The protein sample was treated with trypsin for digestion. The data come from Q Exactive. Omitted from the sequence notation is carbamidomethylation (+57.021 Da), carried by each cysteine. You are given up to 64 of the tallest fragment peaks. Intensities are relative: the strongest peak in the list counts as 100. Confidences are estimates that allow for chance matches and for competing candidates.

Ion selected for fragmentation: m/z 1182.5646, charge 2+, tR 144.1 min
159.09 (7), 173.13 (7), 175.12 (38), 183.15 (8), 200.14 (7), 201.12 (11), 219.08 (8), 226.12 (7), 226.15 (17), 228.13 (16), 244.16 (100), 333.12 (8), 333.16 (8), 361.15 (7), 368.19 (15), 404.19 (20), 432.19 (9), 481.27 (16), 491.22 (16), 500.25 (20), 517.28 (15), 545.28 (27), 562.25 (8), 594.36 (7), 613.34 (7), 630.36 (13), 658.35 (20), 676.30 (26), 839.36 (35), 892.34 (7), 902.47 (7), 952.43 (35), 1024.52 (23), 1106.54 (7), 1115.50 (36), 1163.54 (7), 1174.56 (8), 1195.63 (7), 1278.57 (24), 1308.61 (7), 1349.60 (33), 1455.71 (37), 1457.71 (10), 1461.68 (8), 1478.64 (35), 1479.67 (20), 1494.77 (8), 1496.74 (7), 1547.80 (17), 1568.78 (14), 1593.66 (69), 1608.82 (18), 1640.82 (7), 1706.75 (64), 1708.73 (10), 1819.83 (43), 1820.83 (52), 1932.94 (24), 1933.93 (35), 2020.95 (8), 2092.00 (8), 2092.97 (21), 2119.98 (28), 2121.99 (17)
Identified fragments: y1 +R at 175.12, y3 +ND at 404.19, y4 +S at 491.22, y5 +A at 562.25, y6 +N at 676.30, y7 +Y at 839.36, y8 +L at 952.43, y9 +Y at 1115.50, y10 +Y at 1278.57, y11 +A at 1349.60, y12 +E at 1478.64, y13 +D at 1593.66, y14 +I at 1706.75, y15 +L at 1819.83, y16 +L at 1932.94, b2 +AM(ox) at 219.08, b4 +GG at 333.12, b5 +V at 432.19, b6 +L at 545.28, b7 +L at 658.35, b5-CH4SO at 368.19, b6-CH4SO at 481.27, b7-CH4SO at 594.36, a6 at 517.28, a7 at 630.36, int M(ox)GGV at 361.15, y15 M+1 at 1820.83, y16 M+1 at 1933.93
Candidate peptides:
1. AM(ox)GGVLLIDEAYYLYNASNDR (confidence 99%)
PTMs: oxidation on M2
Chemical formula: C104H158N26O35S
Monoisotopic mass: 2363.1104 Da
Mass error: +1.8 ppm
Bonds covered: 17 of 20
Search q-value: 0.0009
Precursor neutral mass: 2363.115 Da